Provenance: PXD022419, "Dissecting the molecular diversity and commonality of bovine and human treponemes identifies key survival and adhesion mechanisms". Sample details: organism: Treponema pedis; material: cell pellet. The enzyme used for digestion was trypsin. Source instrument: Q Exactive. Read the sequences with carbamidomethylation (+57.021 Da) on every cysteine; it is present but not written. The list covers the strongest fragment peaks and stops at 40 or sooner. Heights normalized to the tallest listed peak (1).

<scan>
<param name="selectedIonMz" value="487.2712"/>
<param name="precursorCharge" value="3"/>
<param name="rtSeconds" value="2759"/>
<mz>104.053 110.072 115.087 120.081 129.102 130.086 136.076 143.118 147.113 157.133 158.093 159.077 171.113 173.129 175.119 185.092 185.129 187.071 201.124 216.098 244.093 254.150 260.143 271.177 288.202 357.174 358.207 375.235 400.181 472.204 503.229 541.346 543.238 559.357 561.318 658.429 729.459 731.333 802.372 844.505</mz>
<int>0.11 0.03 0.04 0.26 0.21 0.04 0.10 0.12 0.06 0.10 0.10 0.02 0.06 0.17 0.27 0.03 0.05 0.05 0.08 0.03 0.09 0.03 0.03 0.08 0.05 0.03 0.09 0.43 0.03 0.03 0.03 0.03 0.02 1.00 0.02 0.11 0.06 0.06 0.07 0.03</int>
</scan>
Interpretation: MNKELDAVALSIR, 99%
PTMs: none; Elemental formula: C62H110N18O20S; Error: +3.6 ppm; Cleavages seen: 8 of 12; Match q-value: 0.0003
Peak labels: y5 (559.36) | y3 (375.24) | y1 (175.12) | int LS-CO (173.13) | int AV-CO (143.12) | y6 (658.43) | imm(M) (104.05) | int AL-CO (157.13) | y1-NH3 (158.09) | y3-NH3 (358.21) | int LS (201.12) | y2-NH3 (271.18) | b7 (802.37) | int AV (171.11) | y7 (729.46) | b6 (731.33) | y2 (288.20) | int AL (185.13) | int DA (187.07) | b6-H2O++ (357.17) | y8 (844.51) | b4 (503.23) | y5-H2O (541.35) | int DA-CO (159.08)